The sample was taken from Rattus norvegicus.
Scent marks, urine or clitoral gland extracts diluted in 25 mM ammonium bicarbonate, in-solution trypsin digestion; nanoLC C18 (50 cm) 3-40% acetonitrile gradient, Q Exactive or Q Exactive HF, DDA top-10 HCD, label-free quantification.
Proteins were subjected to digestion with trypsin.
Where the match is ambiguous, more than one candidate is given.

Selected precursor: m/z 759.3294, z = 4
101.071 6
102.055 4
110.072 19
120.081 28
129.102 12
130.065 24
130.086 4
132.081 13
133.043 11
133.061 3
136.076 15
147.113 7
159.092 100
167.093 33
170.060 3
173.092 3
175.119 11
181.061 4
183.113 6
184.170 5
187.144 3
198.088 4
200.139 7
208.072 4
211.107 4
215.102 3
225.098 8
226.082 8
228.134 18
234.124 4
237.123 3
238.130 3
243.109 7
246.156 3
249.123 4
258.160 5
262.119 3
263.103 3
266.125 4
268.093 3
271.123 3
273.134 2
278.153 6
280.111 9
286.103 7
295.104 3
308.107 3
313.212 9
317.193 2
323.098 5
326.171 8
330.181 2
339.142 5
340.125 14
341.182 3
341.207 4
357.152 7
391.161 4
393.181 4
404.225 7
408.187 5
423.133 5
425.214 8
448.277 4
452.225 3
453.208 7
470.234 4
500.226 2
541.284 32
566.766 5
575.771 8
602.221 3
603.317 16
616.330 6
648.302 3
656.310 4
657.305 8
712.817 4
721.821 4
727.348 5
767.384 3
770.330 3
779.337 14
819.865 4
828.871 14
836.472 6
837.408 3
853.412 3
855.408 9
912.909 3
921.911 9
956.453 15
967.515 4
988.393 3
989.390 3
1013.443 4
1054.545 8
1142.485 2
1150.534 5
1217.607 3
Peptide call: QNNIC[Carbamidomethyl]FDNWWVDEYH[Carbamidomethyl]TQADHSAAR, probability 90%
Chemical formula: C131H180N40O43S | Mass error: +1.2 ppm | Backbone bonds with an ion: 18 of 23 | Observed mass: 3033.288 Da
Peak labels:
mz,ion
101.071,a1
102.055,imm. E
110.072,imm. H
120.081,imm. F
133.043,imm. C(cam)
136.076,imm. Y
159.092,imm. W
175.119,y1
200.139,int. NI-CO
215.102,int. VD
225.098,b2-H2O
226.082,b2-NH3
228.134,int. NI
243.109,b2
246.156,y2
263.103,int. FD
280.111,int. C[Carbamidomethyl]F-CO
308.107,int. C[Carbamidomethyl]F
317.193,y3
339.142,b3-H2O
340.125,b3-NH3
357.152,b3
404.225,y4
423.133,int. C[Carbamidomethyl]FD
452.225,b4-H2O
453.208,b4-NH3
470.234,b4
541.284,y5
566.766,y10-H2O++
575.771,y10++
602.221,int. DEYH[Carbamidomethyl]
648.302,y11-H2O++
656.310,y6
657.305,y11++
712.817,y12-H2O++
721.821,y12++
727.348,y7
770.330,y13-H2O++
779.337,y13++
819.865,y14-H2O++
828.871,y14++
855.408,y8
912.909,y15-H2O++
921.911,y15++
956.453,y9
988.393,b8-H2O
989.390,b8-H2O M+1
1150.534,y10